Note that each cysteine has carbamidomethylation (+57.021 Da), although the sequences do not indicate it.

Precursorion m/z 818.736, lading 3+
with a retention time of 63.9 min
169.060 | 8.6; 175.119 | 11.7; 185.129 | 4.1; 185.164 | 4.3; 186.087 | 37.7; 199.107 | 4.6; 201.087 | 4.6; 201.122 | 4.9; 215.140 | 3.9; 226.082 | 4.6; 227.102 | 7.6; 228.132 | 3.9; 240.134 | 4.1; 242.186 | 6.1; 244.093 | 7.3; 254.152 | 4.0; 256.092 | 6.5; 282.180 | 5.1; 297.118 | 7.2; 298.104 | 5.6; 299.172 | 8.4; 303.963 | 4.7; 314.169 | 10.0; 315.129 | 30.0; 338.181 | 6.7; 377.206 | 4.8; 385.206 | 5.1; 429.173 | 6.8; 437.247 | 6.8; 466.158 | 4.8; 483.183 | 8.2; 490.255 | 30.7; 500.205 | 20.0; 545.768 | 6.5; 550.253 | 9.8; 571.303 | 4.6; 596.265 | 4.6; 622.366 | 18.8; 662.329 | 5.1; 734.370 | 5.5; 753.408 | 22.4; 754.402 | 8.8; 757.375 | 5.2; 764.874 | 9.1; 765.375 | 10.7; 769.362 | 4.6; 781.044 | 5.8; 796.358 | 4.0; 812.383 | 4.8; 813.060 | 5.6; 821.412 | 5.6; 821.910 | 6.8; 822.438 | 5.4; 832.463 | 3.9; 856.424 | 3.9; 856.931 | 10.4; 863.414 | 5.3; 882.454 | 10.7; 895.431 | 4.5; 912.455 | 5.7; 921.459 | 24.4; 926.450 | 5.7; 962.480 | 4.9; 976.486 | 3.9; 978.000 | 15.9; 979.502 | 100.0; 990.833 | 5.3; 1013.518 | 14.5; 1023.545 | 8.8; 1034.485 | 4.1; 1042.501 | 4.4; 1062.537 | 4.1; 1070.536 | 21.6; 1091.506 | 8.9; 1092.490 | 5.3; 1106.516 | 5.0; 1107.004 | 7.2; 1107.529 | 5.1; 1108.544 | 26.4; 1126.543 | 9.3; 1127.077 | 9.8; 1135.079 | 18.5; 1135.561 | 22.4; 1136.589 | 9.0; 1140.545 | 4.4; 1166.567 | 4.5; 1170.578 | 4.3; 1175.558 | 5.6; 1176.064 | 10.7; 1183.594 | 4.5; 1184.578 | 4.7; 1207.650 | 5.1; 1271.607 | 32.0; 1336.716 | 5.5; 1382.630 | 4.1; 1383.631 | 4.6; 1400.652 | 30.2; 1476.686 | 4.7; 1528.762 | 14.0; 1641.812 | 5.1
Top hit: NAENAIEALKEYEPEMGKVYR
Posterior probability: 0.99
Mods: none
Formula: C107H168N28O36S
Explained intensity: 73%
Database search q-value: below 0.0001
Residues whose order the peaks leave open: G17-K18
Annotation: 169.06 b2-NH3, 175.12 y1, 185.13 int. AI, 186.09 b2, 199.11 int. EP-CO, 201.09 int. AE, 226.08 int. EN-H2O, 227.10 int. EP, 242.19 int. LK, 244.09 int. EN, 297.12 b3-H2O, 298.10 b3-NH3, 299.17 int. NAI, 314.17 int. AIE, 315.13 b3, 338.18 y2, 377.21 y6^2, 385.21 int. AIEA, 429.17 b4, 437.25 y3, 483.18 b5-NH3, 490.26 y8^2, 500.21 b5, 545.77 y9-H2O^2, 550.25 int. KEYE, 596.27 b6-NH3, 622.37 y5, 753.41 y6, 764.87 y12^2, 765.38 y12^2 iso1, 813.06 parent-NH3^3, 821.41 y13^2, 821.91 y13^2 iso1, 856.93 y14^2, 882.45 y7, 912.46 y15-H2O^2, 921.46 y15^2, 926.45 b9, 962.48 y8-NH3, 978.00 y16^2, 979.50 y8, 1013.52 y17^2, 1070.54 y18^2, 1091.51 y9-NH3, 1108.54 y9, 1126.54 y19-NH3^2, 1140.55 b20^2, 1166.57 b11-NH3, 1170.58 y20^2, 1183.59 b11, 1271.61 y10, 1382.63 y11-H2O, 1383.63 y11-NH3, 1400.65 y11, 1528.76 y12, 1641.81 y13

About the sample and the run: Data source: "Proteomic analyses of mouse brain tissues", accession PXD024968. The sample analysed here came from Mus musculus. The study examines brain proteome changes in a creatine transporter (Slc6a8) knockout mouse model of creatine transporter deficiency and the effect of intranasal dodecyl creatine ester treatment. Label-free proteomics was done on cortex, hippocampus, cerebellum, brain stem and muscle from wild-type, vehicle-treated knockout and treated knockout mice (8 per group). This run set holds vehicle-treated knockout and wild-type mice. Enzyme used for proteolysis: trypsin. Mass spectrometer: Q Exactive HF. Fragmentation method: HCD.